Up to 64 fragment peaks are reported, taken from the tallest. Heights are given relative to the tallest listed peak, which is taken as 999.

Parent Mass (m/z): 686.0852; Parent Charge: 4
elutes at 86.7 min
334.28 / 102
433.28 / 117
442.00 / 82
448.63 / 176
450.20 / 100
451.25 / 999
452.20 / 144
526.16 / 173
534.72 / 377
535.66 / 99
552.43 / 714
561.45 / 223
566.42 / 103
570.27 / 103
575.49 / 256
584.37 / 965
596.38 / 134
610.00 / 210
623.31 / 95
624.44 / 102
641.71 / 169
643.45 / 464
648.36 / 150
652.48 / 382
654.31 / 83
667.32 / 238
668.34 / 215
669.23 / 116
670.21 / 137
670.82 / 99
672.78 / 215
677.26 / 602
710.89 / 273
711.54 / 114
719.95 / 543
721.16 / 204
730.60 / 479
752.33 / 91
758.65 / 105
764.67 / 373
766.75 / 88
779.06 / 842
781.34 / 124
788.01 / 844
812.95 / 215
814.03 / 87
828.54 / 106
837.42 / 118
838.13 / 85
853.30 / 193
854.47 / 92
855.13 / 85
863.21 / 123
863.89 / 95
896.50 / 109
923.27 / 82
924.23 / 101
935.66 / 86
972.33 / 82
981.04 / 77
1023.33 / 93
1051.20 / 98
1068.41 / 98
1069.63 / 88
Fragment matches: 433.28 -> b(1) or y(1)-H2O; 451.25 -> y(1); 452.20 -> y(1) iso1; 552.43 -> y(2); 584.37 -> b(8)++; 596.38 -> b(2); 623.31 -> y(3); 641.71 -> b(9)++; 652.48 -> y(8)++; 667.32 -> b(3); 670.21 -> b(10)++; 719.95 -> b(11)++; 730.60 -> y(10)++; 781.34 -> b(4); 788.01 -> y(11)++; 812.95 -> b(12)++; 837.42 -> y(12)++; 853.30 -> y(5); 854.47 -> y(5) iso1; 896.50 -> b(5); 981.04 -> y(15)++; 1068.41 -> b(7)
Best candidate: (+304.21)-QYANDN(+0.98)GVDGVWTYDDATK(+304.21), 0.95
PTMs: a TMTpro tag on the N-terminus, deamidation on N6 and a TMTpro tag on K19; Monoisotopic mass: 2740.3113 Da; Precursor mass error: +0.1 ppm; Share of listed intensity explained: 49%; Backbone bonds with an ion: 14 of 18; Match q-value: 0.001; From protein: Immunoglobulin G-binding protein G (spg, P06654); Organism: Streptococcus sp.; Precursor neutral mass: 2740.312 Da

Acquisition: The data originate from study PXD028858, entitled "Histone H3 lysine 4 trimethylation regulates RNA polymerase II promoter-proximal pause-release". The sample analysed here came from Mus musculus. Digest: trypsin. These are CID spectra acquired on Orbitrap Fusion Lumos. Fragments were measured at unit resolution, so match them within 0.5 m/z.